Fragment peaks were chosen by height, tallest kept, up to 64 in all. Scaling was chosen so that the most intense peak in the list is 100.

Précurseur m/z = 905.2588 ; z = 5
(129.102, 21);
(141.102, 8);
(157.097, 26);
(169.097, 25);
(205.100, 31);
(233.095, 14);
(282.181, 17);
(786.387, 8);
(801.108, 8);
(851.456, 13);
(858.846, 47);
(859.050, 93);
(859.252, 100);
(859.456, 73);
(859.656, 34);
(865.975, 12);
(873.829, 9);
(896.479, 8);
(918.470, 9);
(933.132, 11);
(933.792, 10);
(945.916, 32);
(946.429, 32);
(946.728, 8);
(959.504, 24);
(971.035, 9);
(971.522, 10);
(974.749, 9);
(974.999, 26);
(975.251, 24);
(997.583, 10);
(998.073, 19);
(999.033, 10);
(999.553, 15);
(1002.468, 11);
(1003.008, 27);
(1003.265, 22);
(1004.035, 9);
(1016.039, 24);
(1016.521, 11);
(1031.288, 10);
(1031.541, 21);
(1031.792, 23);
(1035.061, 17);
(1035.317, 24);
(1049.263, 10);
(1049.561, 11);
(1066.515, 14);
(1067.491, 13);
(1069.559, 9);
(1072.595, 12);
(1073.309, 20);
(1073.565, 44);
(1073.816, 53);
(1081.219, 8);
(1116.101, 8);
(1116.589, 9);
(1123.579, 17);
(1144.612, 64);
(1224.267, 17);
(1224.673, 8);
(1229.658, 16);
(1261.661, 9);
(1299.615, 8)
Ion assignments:
945.916	y16++
1002.468	y17++
1066.515	y18++
933.132	y24+++
1123.579	y29+++
858.846	y37^5
233.095	b2+
129.102	y1-H2O+
959.504	b17-H2O++
205.100	a2+
859.050	y37^5 13C
859.252	y37^5 13C2
859.456	y37^5 13C3
Top hit: TMPAILNLNWGAWEKPLVDQIKLPAEMWERNEGTNEEAK
ID confidence: weak, 60%
Close rivals: anything else - weak, 40%

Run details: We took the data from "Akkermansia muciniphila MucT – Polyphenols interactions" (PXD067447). This one is from Akkermansia muciniphila ATCC BAA-835. Cleaved with trypsin. Instrument and fragmentation method: Orbitrap Exploris 480, HCD.